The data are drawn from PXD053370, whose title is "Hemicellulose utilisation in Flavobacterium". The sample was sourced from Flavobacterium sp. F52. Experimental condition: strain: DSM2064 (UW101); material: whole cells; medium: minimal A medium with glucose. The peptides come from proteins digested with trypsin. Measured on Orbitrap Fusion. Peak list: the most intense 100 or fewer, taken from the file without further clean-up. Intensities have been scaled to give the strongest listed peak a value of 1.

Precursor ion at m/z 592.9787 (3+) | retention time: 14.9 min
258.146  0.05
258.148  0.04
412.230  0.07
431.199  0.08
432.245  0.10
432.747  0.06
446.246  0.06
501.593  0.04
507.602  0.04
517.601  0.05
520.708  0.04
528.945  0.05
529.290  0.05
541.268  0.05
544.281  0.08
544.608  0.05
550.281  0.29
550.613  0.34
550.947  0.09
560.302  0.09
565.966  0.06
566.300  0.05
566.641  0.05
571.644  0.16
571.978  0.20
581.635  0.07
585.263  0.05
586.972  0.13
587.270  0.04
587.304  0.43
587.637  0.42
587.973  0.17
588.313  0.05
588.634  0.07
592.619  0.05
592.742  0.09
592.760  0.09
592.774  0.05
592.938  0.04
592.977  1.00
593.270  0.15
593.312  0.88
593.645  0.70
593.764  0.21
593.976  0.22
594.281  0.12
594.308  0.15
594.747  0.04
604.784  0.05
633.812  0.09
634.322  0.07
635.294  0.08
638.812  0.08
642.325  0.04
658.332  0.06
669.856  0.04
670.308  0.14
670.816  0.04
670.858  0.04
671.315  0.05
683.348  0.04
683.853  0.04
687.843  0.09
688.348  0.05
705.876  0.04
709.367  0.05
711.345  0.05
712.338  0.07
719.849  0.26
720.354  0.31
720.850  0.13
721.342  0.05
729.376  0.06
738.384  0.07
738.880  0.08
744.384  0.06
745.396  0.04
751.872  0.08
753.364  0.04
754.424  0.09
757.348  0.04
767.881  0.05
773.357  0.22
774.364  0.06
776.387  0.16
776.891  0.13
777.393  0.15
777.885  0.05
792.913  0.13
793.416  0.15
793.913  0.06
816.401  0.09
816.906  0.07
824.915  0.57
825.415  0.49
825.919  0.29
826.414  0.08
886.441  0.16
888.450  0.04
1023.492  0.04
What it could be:
1. KPIVMQGHLDM[+15.9949]VHQK, probability 99%
Calculated monoisotopic mass: 1775.9175 Da
Precursor mass error: -1.8 ppm
Explained intensity: 75%
Order not fixed by the main ion series: Q6-G7, Q14-K15
Peak identities:
* 258.15 = y2-NH3
* 412.23 = y3
* 446.25 = b8++
* 550.28 = y14+++
* 550.61 = y14+++ iso1
* 550.95 = y14+++ iso2
* 560.30 = b10++
* 571.64 = precursor-CH4SO+++
* 571.98 = precursor-CH4SO+++ iso1
* 586.97 = precursor-H2O+++
* 587.30 = precursor-NH3+++
* 587.64 = precursor-NH3+++ iso1
* 587.97 = precursor-NH3+++ iso2
* 592.98 = precursor+++
* 593.31 = precursor+++ iso1
* 593.65 = precursor+++ iso2
* 593.98 = precursor+++ iso3
* 604.78 = y10++
* 633.81 = b11++
* 658.33 = y5
* 670.31 = y11++
* 670.82 = y11++ iso1
* 671.32 = y11++ iso2
* 683.35 = b12++
* 683.85 = b12++ iso1
* 711.35 = y12-NH3++
* 719.85 = y12++
* 720.35 = y12++ iso1
* 720.85 = y12++ iso2
* 744.38 = y13-CH4SO++
* 751.87 = b13++
* 754.42 = b7
* 767.88 = y13-NH3++
* 773.36 = y6
* 774.36 = y6 iso1
* 776.39 = y13++
* 776.89 = y13++ iso1
* 777.39 = y13++ iso2
* 792.91 = y14-CH4SO++
* 793.42 = y14-CH4SO++ iso1
* 793.91 = y14-CH4SO++ iso2
* 816.40 = y14-NH3++
* 816.91 = y14-NH3++ iso1
* 824.92 = y14++
* 825.42 = y14++ iso1
* 825.92 = y14++ iso2
* 826.41 = y14++ iso3
* 886.44 = y7
* 1023.49 = y8